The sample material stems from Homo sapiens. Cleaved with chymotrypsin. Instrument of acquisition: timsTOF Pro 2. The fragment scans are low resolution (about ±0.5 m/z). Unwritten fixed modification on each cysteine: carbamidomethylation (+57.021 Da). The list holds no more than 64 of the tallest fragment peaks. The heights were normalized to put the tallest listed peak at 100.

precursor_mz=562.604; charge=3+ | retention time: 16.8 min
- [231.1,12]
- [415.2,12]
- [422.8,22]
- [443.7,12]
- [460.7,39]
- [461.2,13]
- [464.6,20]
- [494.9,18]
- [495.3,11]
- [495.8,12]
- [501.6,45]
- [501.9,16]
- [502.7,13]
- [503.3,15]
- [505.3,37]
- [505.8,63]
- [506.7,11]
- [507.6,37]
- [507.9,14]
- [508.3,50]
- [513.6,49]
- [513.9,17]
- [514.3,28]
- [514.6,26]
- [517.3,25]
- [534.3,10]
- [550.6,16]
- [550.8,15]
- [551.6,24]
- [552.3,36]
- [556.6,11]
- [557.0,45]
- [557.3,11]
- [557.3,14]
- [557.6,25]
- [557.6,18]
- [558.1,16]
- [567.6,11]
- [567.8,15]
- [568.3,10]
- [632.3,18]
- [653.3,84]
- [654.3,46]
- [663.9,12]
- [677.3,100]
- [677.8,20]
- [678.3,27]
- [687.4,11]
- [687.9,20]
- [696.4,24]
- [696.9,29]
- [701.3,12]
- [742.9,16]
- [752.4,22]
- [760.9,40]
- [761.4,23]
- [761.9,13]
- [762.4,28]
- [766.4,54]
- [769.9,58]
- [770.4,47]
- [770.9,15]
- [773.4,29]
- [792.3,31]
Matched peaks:
- 460.7: b(8)(2+)
- 505.3: y(8)(2+)
- 513.6: y(13)(3+)
- 517.3: b(9)(2+)
- 534.3: y(4)-18 or a(5)
- 552.3: y(4)
- 557.0: precursor-18(3+)
- 567.8: b(10)(2+)
- 632.3: b(11)(2+)
- 653.3: y(5)
- 654.3: y(5) isotope
- 677.3: b(6) or y(11)(2+)
- 696.4: b(12)(2+)
- 760.9: b(13)(2+)
- 766.4: y(6)
- 769.9: y(13)(2+)
- 792.3: b(7)
Interpretation: FGKNDDDKLTEKEF
Posterior probability: 99%
Elemental formula: C74H112N18O27 | Theoretical neutral mass: 1684.7944 Da | Explained intensity: 43% | Backbone bonds with an ion: 9 of 13 | Source protein: Recoverin (RCVRN, P35243) | Organism: Homo sapiens | Order not fixed by the main ion series: G2-D6